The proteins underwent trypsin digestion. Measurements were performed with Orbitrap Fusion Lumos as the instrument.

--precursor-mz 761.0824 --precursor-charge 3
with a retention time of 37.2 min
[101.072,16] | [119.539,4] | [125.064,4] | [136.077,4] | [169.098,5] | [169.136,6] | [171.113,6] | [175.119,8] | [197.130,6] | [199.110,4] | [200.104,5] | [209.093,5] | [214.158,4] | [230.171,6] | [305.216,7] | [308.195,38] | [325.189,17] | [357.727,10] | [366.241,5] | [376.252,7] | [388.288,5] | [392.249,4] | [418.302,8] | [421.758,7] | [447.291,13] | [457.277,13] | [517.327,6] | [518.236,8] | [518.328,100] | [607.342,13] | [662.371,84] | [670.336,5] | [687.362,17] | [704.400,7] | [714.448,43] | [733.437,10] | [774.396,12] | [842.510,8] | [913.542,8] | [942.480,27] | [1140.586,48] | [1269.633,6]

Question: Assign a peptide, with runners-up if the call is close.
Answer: {"(+304.21)-AAAPVQAVEPTPASPWTQR": "firm"}

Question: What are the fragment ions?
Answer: 101.072 [imm(Q)]; 169.098 [internal-AP]; 169.136 [internal-PV-CO]; 171.113 [internal-AV]; 175.119 [y1]; 197.130 [internal-PV]; 199.110 [internal-PT]; 200.104 [internal-QA]; 305.216 [tag ion]; 325.189 [internal-PVQ]; 376.252 [b1]; 447.291 [b2]; 518.328 [b3]; 670.336 [y5-NH3]; 687.362 [y5]; 714.448 [b5]; 774.396 [y6]; 842.510 [b6]; 913.542 [b7]; 942.480 [y8]; 1140.586 [y10]; 1269.633 [y11]

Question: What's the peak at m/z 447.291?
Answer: The annotation at m/z 447.291 is b2, which stands for the first 2 residues (AA), charge 1+.

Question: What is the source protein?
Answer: Probable ATP-dependent RNA helicase DDX20 (Ddx20, Q9JJY4), residues 24 to 42 (not unique: other genes encoding it, 1).